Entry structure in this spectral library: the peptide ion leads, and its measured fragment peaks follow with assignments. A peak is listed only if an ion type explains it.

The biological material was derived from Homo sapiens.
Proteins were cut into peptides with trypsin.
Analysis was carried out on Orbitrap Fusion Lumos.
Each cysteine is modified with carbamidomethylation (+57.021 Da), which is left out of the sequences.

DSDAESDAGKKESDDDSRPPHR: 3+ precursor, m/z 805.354
175.071:15.03 [a2]
175.119:43.53 [y1]
185.056:12.32 [b2-H2O]
186.123:8.81 [int. GK]
203.066:16.72 [b2]
300.083:29.71 [b3-H2O]
318.093:48.14 [b3]
375.213:100.00 [y6++]
389.131:21.36 [b4]
432.726:32.86 [y7++]
490.240:48.63 [y8++]
506.285:41.02 [y4]
518.170:11.83 [b5]
591.268:14.66 [y10++]
655.792:19.96 [y11++]
699.662:44.80 [y19+++]
719.838:32.62 [y12++]
738.002:23.19 [y20+++]
749.419:18.52 [y6]
767.014:25.29 [y21+++]
799.348:26.15 [p-H2O+++]
812.398:42.41 [y14++]
847.915:46.48 [y15++]
848.417:59.77 [y15++ 13C]
896.420:10.88 [y16-H2O++]
905.430:28.25 [y16++]
939.944:14.66 [y17-H2O++]
940.434:12.77 [y17-NH3++]
948.946:81.54 [y17++]
1004.461:15.75 [y18-H2O++]
1013.465:41.48 [y18++]
1048.981:23.07 [y19++]
1106.495:11.65 [y20++]
Confidence: confident, 99%

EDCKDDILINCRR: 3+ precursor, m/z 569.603
133.043:9.52 [imm. C(cam)]
175.119:8.85 [y1]
416.234:4.94 [y6++]
472.778:33.62 [y7++]
488.248:42.41 [y11+++]
530.290:28.20 [y8++]
563.600:100.00 [p-H2O+++]
587.805:46.34 [y9++]
651.853:32.15 [y10++]
701.353:13.71 [y5-NH3]
723.356:7.18 [y11-NH3++]
731.870:10.22 [y11++]
732.369:16.99 [y11++ 13C]
Confidence: confident, 99%